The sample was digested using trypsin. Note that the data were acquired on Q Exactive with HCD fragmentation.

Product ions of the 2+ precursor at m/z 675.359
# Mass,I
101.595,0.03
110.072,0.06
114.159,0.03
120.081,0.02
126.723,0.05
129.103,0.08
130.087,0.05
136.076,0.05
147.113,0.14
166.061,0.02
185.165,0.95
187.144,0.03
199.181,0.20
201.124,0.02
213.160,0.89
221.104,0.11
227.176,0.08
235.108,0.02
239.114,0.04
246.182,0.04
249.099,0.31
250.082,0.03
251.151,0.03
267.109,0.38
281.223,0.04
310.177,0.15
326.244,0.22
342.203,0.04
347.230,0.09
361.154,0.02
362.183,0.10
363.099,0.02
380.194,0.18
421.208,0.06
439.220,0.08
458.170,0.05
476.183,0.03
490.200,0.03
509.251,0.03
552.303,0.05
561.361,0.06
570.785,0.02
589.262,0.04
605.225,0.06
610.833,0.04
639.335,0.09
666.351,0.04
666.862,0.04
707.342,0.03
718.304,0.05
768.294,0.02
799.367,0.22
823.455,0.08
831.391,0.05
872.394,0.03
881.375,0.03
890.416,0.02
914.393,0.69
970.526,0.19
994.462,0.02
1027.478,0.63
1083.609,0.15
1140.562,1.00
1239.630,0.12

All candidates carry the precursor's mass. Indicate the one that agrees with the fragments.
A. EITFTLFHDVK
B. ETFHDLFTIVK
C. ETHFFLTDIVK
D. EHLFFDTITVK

Answer: D
Number of matched b and y ions: 3 for A, 4 for B, 3 for C and 10 for D.

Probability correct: 99%
Peak identities:
mz,ion
110.07,H immonium
120.08,F immonium
129.10,y1-18
130.09,y1-17
147.11,y1
239.11,a2
246.18,y2
249.10,b2-18
267.11,b2
347.23,y3
362.18,b3-18
380.19,b3
509.25,b4-18
561.36,y5
610.83,y10^2
666.35,p-18^2
823.46,y7
872.39,b7-18
970.53,y8
1083.61,y9